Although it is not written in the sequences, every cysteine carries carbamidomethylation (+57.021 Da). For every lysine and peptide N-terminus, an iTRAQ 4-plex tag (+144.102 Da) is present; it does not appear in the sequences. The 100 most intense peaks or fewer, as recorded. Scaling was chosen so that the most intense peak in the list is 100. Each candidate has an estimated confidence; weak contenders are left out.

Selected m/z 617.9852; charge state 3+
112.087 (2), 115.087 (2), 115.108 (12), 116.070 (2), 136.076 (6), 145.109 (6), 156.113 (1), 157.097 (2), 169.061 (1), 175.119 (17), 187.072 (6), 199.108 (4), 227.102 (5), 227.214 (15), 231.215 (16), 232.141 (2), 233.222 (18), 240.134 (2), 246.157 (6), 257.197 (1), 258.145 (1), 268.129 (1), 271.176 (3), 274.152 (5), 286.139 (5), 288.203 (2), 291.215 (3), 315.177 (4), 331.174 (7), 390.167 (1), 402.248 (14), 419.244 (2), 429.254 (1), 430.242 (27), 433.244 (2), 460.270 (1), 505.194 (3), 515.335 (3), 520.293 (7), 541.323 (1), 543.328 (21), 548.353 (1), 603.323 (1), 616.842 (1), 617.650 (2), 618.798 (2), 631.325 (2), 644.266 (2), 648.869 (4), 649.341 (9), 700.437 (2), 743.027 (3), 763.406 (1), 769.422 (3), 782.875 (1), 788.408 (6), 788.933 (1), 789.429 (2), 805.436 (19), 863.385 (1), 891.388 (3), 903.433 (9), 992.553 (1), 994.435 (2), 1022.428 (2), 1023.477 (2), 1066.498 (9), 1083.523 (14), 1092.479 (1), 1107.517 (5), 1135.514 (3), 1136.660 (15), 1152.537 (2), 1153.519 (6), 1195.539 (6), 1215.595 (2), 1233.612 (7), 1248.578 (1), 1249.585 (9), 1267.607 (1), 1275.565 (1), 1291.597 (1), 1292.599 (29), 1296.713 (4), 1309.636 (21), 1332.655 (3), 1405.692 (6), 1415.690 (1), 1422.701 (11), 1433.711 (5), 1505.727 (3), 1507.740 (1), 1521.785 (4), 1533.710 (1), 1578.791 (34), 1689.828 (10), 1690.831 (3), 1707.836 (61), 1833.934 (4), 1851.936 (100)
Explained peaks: {"112.087": "imm R-NH3", "115.108": "tag reporter", "136.076": "imm Y", "145.109": "intact tag", "157.097": "int(GV)", "175.119": "y1+", "199.108": "int(PE-CO)", "227.102": "int(PE)", "246.157": "a1+", "271.176": "y2-NH3+", "274.152": "b1+", "288.203": "y2+", "331.174": "b2+", "390.167": "int(PEY)", "402.248": "a3+", "419.244": "y3+", "430.242": "b3+", "505.194": "int(PEYD)", "515.335": "a4+", "520.293": "y4+", "543.328": "b4+", "631.325": "y5-H2O+", "649.341": "y5+", "769.422": "b6+", "782.875": "b12++", "788.408": "y6-NH3+", "805.436": "y6+", "903.433": "y7-NH3+", "1066.498": "y8-NH3+", "1083.523": "y8+", "1195.539": "y9-NH3+", "1292.599": "y10-NH3+", "1332.655": "b10+", "1405.692": "y11-NH3+", "1415.690": "b11-H2O+", "1422.701": "y11+", "1433.711": "b11+", "1521.785": "y12+", "1578.791": "y13+", "1851.936": "prec+"}
Suggested sequence: EGVLPEYDRETMLR (0.99)
Modifications: only the fixed ones; Elemental formula: C77[13C]3H130N21[15N]O26S; Calculated monoisotopic mass: 1850.9318 Da; Intensity explained: 60%; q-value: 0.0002; Neutral mass: 1850.934 Da

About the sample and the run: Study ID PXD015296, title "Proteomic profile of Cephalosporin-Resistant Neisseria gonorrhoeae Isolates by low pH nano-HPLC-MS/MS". The biological material was derived from Neisseria gonorrhoeae. Sample details: material: cells; medium: GC agar; time: 20 h growth; extract: whole-cell lysate, tryptic peptides; itraq channels: reference strain ATCC 49226 (114) and three cephalosporin-resistant clinical isolates (115, 116, 117). The peptides result from digestion with trypsin. Spectra from Q Exactive.